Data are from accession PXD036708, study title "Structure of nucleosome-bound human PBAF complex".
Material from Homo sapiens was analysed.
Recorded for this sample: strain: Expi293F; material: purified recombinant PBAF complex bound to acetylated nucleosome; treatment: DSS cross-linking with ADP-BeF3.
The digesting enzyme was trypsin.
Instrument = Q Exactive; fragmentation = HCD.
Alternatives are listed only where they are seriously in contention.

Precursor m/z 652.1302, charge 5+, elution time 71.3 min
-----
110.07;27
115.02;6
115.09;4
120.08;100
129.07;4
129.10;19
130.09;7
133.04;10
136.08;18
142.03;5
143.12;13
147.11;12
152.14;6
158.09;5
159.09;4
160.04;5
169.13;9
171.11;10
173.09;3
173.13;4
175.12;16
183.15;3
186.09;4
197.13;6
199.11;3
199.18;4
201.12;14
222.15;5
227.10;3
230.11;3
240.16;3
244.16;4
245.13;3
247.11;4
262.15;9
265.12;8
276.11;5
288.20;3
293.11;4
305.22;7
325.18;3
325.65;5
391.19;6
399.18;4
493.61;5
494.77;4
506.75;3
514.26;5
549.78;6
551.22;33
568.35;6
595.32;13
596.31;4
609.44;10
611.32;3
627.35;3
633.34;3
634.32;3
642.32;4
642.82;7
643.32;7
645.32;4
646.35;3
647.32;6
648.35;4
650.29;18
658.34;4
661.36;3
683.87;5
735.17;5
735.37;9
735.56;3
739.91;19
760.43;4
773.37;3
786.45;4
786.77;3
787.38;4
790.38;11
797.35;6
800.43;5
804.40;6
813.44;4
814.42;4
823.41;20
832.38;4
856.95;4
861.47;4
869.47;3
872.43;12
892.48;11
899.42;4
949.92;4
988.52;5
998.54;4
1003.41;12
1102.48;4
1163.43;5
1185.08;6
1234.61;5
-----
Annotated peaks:
m/z 120.08: imm F
m/z 110.07: imm H
m/z 739.91: y14^2
m/z 175.12: y1
m/z 171.11: a2
m/z 262.15: y2
m/z 158.09: y1-NH3
m/z 493.61: y14^3
m/z 856.95: y16^2
m/z 998.54: y9
m/z 899.42: b9
m/z 813.44: y15^2
m/z 861.47: y8
m/z 760.43: y7
m/z 199.11: b2
m/z 245.13: y2-NH3
m/z 633.34: y12-NH3^2
m/z 611.32: b6
m/z 661.36: y6
Proposed peptide: TPVANQSSNLTATQMSFPVQGVHTVAQTVSR
Certainty: 90%
Formula: C138H226N42O47S
Monoisotopic mass: 3255.6306 Da
Share of listed intensity explained: 30%
Bond coverage: 12 of 30
Source protein: AT-rich interactive domain-containing protein 2 (ARID2, Q68CP9)
Residues: 653-683
Organism: Homo sapiens
Neutral mass: 3255.615 Da
Order not fixed by the main ion series: T1-P2, V3-Q6, S7-N9, L10-M15, P18-V22, A26-V29